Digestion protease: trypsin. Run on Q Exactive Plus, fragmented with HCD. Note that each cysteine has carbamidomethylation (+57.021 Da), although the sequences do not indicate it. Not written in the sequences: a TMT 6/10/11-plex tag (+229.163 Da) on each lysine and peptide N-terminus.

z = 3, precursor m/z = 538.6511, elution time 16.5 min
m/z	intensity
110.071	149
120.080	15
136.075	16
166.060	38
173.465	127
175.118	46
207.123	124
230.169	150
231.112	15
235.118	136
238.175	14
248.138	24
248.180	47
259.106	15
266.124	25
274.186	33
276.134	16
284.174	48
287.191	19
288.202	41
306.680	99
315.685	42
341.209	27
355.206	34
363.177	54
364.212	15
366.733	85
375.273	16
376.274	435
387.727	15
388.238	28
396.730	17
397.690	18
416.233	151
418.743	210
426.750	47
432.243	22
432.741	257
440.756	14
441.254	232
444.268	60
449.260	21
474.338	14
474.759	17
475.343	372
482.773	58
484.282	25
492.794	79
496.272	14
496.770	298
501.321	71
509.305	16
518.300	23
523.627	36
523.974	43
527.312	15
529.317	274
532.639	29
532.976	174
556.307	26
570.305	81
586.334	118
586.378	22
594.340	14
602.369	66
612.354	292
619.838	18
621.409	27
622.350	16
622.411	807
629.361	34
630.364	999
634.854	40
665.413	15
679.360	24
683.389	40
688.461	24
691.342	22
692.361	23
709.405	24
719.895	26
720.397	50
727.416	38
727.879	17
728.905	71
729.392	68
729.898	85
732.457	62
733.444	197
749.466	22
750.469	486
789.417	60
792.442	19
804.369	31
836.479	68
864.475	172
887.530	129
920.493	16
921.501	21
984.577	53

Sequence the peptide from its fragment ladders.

The precursor is at m/z 538.6511, its charge is 3+, and its neutral mass is 1612.931 Da.

In the y series, reading runs from the C-terminus and begins at water plus a proton (19.018):
y1 376.274: +357.256 = K(+229.16)
y2 475.343: +99.069 = V
y3 622.411: +147.068 = F
y4 750.469: +128.058 = Q
y5 887.530: +137.061 = H
y6 984.577: +97.047 = P
MH+ - last y ion: 629.36 = a gap of unknown composition

b series, N-terminal end first, starting from the mass of a proton (1.007):
b1 287.191: +286.184 = G with the terminal +229.16
b2 416.233: +129.042 = E
b3 529.317: +113.084 = L/I
b4 630.364: +101.047 = T
b5 727.416: +97.052 = P
b6 864.475: +137.059 = H

The matched peptide reads GEITPHQFVK and has a calculated mass of 1612.934 Da. The mass differences alone cannot distinguish L from I.

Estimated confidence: high
Identified fragments:
m/z 110.071: imm(H)
m/z 120.080: imm(F)
m/z 207.123: PH-CO internal
m/z 230.169: cleaved tag
m/z 235.118: PH internal
m/z 238.175: y2²⁺
m/z 248.138: QF-CO internal
m/z 266.124: HQ internal
m/z 276.134: QF internal
m/z 287.191: b1
m/z 363.177: PHQ internal
m/z 376.274: y1
m/z 388.238: a2
m/z 416.233: b2
m/z 432.741: b6²⁺
m/z 444.268: y5²⁺
m/z 475.343: y2
m/z 484.282: y6-NH3²⁺
m/z 492.794: y6²⁺
m/z 496.770: b7²⁺
m/z 501.321: a3
m/z 529.317: b3
m/z 532.976: precursor-NH3³⁺
m/z 570.305: b8²⁺
m/z 602.369: a4
m/z 612.354: b4-H2O
m/z 619.838: b9²⁺
m/z 622.411: y3
m/z 630.364: b4
m/z 709.405: b5-H2O
m/z 727.416: b5
m/z 732.457: y4-H2O
m/z 733.444: y4-NH3
m/z 750.469: y4
m/z 836.479: a6
m/z 864.475: b6
m/z 887.530: y5
m/z 984.577: y6